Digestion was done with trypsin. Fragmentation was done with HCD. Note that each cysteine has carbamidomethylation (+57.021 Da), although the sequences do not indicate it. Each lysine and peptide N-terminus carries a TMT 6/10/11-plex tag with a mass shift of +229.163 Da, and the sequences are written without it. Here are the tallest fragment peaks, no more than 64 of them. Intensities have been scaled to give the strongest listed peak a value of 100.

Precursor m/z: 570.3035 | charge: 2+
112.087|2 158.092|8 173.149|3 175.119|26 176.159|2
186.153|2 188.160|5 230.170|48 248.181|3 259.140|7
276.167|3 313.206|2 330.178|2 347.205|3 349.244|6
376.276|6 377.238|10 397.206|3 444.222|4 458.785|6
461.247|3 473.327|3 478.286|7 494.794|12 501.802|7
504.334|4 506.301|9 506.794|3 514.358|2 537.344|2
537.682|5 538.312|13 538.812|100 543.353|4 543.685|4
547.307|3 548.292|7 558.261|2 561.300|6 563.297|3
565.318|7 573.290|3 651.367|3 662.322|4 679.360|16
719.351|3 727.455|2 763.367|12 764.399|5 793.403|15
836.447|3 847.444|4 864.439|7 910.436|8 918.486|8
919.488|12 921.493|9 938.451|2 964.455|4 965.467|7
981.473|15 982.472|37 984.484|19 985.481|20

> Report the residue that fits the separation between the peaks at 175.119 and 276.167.
Delta = 101.048; match: threonine (T) (residue mass 101.048).

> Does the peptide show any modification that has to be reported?
No, there is none to report.

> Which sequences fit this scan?
FTSNNATR 0.99

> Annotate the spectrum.
imm(R-NH3) = 112.09, y1-NH3 = 158.09, y1 = 175.12, cleaved tag = 230.17, y2-NH3 = 259.14, y2 = 276.17, y3-NH3 = 330.18, y3 = 347.21, a1 = 349.24, b1 = 377.24, y4-NH3 = 444.22, y4 = 461.25, b2 = 478.29, b3-H2O = 547.31, y5-NH3 = 558.26, parent-H2O^2 = 561.30, b3 = 565.32, a4 = 651.37, y6 = 662.32, b4 = 679.36, y7 = 763.37, b5 = 793.40, a6 = 836.45, b6 = 864.44

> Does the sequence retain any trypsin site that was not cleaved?
No.

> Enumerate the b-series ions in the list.
b1, b2, b3, b4, b5 and b6.

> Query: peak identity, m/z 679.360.
The ion b4 gives the peak at m/z 679.360; it corresponds to the first 4 residues (FTSN), charge 1+.